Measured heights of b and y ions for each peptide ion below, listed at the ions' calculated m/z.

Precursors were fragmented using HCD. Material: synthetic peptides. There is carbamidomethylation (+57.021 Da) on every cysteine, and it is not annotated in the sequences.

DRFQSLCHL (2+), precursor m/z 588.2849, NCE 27
[132.1019 2.66] (y1)
[269.1608 60.69] (y2)
[272.1353 3.97] (b2)
[374.1928 4.02] (b6^2)
[419.2037 1.92] (b3)
[429.1915 19.85] (y3)
[452.7209 1.04] (y7^2)
[454.2082 3.54] (b7^2)
[522.7376 100.00] (b8^2)
[530.7715 53.86] (y8^2)
[542.2755 4.06] (y4)
[547.2623 9.86] (b4)
[629.3076 8.98] (y5)
[634.2944 7.10] (b5)
[747.3784 34.33] (b6)
[757.3661 1.68] (y6)
[904.4346 5.54] (y7)
[907.4091 81.25] (b7)
[1044.4680 4.71] (b8)

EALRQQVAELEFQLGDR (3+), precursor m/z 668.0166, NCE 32
[175.1190 29.08] (y1)
[201.0870 23.79] (b2)
[290.1459 6.46] (y2)
[294.6586 1.27] (y5^2)
[314.1711 5.68] (b3)
[347.1674 43.77] (y3)
[363.6983 11.80] (b6^2)
[368.1928 4.06] (y6^2)
[413.2325 17.83] (b7^2)
[448.7511 13.26] (b8^2)
[460.2514 52.44] (y4)
[470.2722 5.72] (b4)
[489.2562 1.00] (y8^2)
[513.2723 20.57] (b9^2)
[569.8144 4.83] (b10^2)
[588.3100 39.38] (y5)
[598.3307 6.57] (b5)
[634.3357 3.28] (b11^2)
[726.3893 37.52] (b6)
[735.3784 100.00] (y6)
[825.4577 26.98] (b7)
[828.4412 1.29] (b14^2)
[844.9394 2.47] (y14^2)
[864.4210 75.49] (y7)
[896.4948 26.03] (b8)
[901.4814 5.12] (y15^2)
[977.5051 36.04] (y8)
[1025.5375 57.47] (b9)
[1106.5476 26.10] (y9)
[1138.6215 11.02] (b10)
[1177.5848 22.63] (y10)
[1267.6641 14.20] (b11)
[1276.6532 2.16] (y11)
[1414.7325 2.14] (b12)

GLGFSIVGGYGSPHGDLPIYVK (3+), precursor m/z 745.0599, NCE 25
[147.1128 9.27] (y1)
[171.1128 15.31] (b2)
[228.1343 19.34] (b3)
[246.1812 3.46] (y2)
[375.2027 8.92] (b4)
[409.2445 5.68] (y3)
[462.2347 8.09] (b5)
[521.2900 2.28] (y9^2)
[569.8164 11.33] (y10^2)
[575.3188 7.58] (b6)
[613.3324 7.93] (y11^2)
[619.3813 5.49] (y5)
[641.8431 6.38] (y12^2)
[674.3872 12.65] (b7)
[723.3748 9.16] (y13^2)
[731.4086 3.30] (b8)
[732.4655 3.28] (y6)
[751.8856 19.53] (y14^2)
[780.3963 95.41] (y15^2)
[829.9305 100.00] (y16^2)
[886.4725 31.71] (y17^2)
[904.5139 6.57] (y8)
[929.9885 61.91] (y18^2)
[951.4935 4.55] (b10)
[1003.5227 5.57] (y19^2)
[1032.0334 21.67] (y20^2)
[1138.6255 8.11] (y10)

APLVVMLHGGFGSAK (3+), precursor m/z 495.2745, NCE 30
[147.1128 82.91] (y1)
[169.0972 54.89] (b2)
[218.1499 9.60] (y2)
[282.1812 19.36] (b3)
[312.1610 5.27] (y7^2)
[362.2034 12.07] (y4)
[380.6905 48.11] (y8^2)
[437.2325 22.73] (y9^2)
[459.7651 7.38] (b9^2)
[502.7527 36.33] (y10^2)
[552.2869 81.38] (y11^2)
[566.2933 8.52] (y6)
[601.8212 100.00] (y12^2)
[611.3585 8.85] (b6)
[623.3148 76.08] (y7)
[658.3632 72.54] (y13^2)
[706.8896 20.61] (y14^2)
[760.3737 61.52] (y8)
[873.4577 29.66] (y9)
[1004.4982 25.19] (y10)
[1103.5667 13.42] (y11)

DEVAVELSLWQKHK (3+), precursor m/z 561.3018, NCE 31
[147.1128 19.24] (y1)
[245.0768 100.00] (b2)
[284.1717 14.73] (y2)
[344.1452 16.24] (b3)
[412.2667 6.59] (y3)
[415.1823 2.53] (b4)
[463.7640 2.48] (y7^2)
[520.3060 10.24] (y8^2)
[540.3253 3.46] (y4)
[584.8273 24.01] (y9^2)
[634.3615 32.32] (y10^2)
[669.8801 75.05] (y11^2)
[719.4142 54.69] (y12^2)
[726.4045 16.78] (y5)
[839.4886 7.26] (y6)
[926.5207 16.75] (y7)
[1039.6047 8.89] (y8)
[1168.6473 3.62] (y9)

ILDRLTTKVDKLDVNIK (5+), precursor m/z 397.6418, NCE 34
[147.1128 100.00] (y1)
[227.1754 7.91] (b2)
[237.1577 1.56] (y4^2)
[249.6554 1.60] (b4^2)
[260.1969 53.61] (y2)
[277.1762 2.64] (y7^3)
[342.2024 2.83] (b3)
[351.2133 1.70] (y6^2)
[374.2398 53.76] (y3)
[385.8959 4.66] (b10^3)
[391.2397 5.56] (y10^3)
[407.2451 6.08] (b7^2)
[415.2607 29.54] (y7^2)
[424.9222 3.23] (y11^3)
[428.5942 5.73] (b11^3)
[471.2926 6.26] (b8^2)
[472.7742 29.57] (y8^2)
[473.3082 59.33] (y4)
[498.3035 18.93] (b4)
[522.3084 41.70] (y9^2)
[548.3332 3.48] (y14^3)
[578.3402 5.30] (b10^2)
[586.3559 38.53] (y10^2)
[586.6755 20.65] (y15^3)
[588.3351 96.63] (y5)
[611.3875 2.77] (b5)
[624.3702 2.64] (y16^3)
[636.8797 7.05] (y11^2)
[642.3877 18.73] (b11^2)
[687.4036 2.71] (y12^2)
[701.4192 55.91] (y6)
[712.4352 2.38] (b6)
[813.4828 4.32] (b7)
[829.5142 20.59] (y7)
[944.5411 17.05] (y8)
[1043.6095 12.08] (y9)

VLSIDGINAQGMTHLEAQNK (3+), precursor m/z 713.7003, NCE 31
[147.1128 3.42] (y1)
[213.1598 100.00] (b2)
[261.1557 16.88] (y2)
[300.1918 5.08] (b3)
[389.2143 13.26] (y3)
[460.2514 2.73] (y4)
[589.2940 3.95] (y5)
[664.3248 2.62] (y12^2)
[721.3463 7.85] (y13^2)
[806.3990 7.17] (y15^2)
[839.4370 5.42] (y7)
[840.4247 10.32] (b16^2)
[863.9125 8.75] (y16^2)
[920.4545 3.97] (y17^2)
[940.4847 3.63] (y8)
[963.9705 9.58] (y18^2)
[1128.5466 4.18] (y10)
[1327.6423 2.49] (y12)

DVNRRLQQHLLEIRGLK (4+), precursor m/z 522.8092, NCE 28
[147.1128 23.39] (y1)
[215.1026 4.30] (b2)
[260.1969 5.44] (y2)
[293.7054 48.68] (y5^2)
[317.2183 2.56] (y3)
[358.2267 3.96] (y6^2)
[383.2075 16.46] (b9^3)
[414.7687 8.79] (y7^2)
[420.9022 20.25] (b10^3)
[458.5969 14.06] (b11^3)
[471.3108 9.75] (y8^2)
[473.3195 3.75] (y4)
[501.6111 16.78] (b12^3)
[505.7781 7.33] (b8^2)
[574.3076 100.00] (b9^2)
[586.4035 5.83] (y5)
[630.8496 28.03] (b10^2)
[648.0413 37.70] (b16^3)
[715.4461 25.05] (y6)
[751.9130 31.47] (b12^2)
[828.5302 19.57] (y7)